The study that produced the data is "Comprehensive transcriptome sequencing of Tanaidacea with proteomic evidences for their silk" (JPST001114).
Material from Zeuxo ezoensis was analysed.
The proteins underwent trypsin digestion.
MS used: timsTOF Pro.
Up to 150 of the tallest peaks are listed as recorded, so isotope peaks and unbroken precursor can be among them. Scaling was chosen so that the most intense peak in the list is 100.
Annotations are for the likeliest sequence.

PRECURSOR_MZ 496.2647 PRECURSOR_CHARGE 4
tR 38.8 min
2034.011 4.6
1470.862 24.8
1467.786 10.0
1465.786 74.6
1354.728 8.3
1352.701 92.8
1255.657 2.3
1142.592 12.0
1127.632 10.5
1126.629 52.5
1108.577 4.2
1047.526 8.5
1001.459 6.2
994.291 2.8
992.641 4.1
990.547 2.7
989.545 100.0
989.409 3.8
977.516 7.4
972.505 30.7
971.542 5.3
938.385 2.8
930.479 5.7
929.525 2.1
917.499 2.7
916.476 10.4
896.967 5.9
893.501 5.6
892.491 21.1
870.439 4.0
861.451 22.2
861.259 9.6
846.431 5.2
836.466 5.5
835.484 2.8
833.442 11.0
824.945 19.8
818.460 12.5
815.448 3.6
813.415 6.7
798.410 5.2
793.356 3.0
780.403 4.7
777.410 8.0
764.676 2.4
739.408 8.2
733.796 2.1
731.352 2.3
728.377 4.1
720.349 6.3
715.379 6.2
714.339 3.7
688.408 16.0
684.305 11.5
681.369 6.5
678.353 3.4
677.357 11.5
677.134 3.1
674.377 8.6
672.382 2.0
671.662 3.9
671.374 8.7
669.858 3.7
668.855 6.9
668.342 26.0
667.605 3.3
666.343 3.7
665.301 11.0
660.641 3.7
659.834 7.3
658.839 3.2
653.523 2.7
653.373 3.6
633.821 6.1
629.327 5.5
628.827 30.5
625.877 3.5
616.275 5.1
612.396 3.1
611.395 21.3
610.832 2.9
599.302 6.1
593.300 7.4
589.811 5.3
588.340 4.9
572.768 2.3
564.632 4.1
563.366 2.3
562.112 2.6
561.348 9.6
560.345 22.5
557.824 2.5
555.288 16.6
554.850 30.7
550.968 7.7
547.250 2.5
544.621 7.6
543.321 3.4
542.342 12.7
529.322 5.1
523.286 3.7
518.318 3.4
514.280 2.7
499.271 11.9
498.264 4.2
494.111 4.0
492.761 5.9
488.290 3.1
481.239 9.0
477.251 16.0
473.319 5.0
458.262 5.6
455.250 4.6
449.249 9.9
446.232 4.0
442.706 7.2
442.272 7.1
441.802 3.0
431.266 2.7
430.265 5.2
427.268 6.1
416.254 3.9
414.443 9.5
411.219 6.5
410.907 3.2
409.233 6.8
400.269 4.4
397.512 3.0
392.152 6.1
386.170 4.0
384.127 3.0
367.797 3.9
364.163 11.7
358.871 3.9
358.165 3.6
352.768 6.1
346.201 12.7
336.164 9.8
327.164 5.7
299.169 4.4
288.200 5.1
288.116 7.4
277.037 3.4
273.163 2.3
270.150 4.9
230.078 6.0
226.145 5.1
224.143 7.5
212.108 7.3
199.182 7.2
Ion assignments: {"473.319": "y4", "560.345": "y5", "688.408": "y6", "835.484": "y7", "892.491": "y8", "989.545": "y9", "1126.629": "y10", "1255.657": "y11", "1352.701": "y12", "1465.786": "y13", "833.442": "y15(2+)", "542.342": "y5-H2O", "543.321": "y5-NH3", "671.374": "y6-NH3", "818.460": "y7-NH3", "409.233": "y7-H2O(2+)", "971.542": "y9-H2O", "972.505": "y9-NH3", "1108.577": "y10-H2O", "555.288": "y10-NH3(2+)", "668.342": "y12-NH3(2+)", "824.945": "y15-NH3(2+)", "896.967": "y17-NH3(2+)", "386.170": "b5-H2O", "364.163": "PEH internal", "665.301": "PEHPGF internal", "561.348": "y5 iso1", "672.382": "y6-NH3 iso1", "893.501": "y8 iso1", "990.547": "y9 iso1", "1127.632": "y10 iso1"}
Plausible peptides:
  ATGSSILPEHPGFQSGRIK (0.99)
Theoretical neutral mass: 1981.0381 Da | Error: -4.2 ppm | Matched intensity: 45% | Cleavages seen: 11 of 18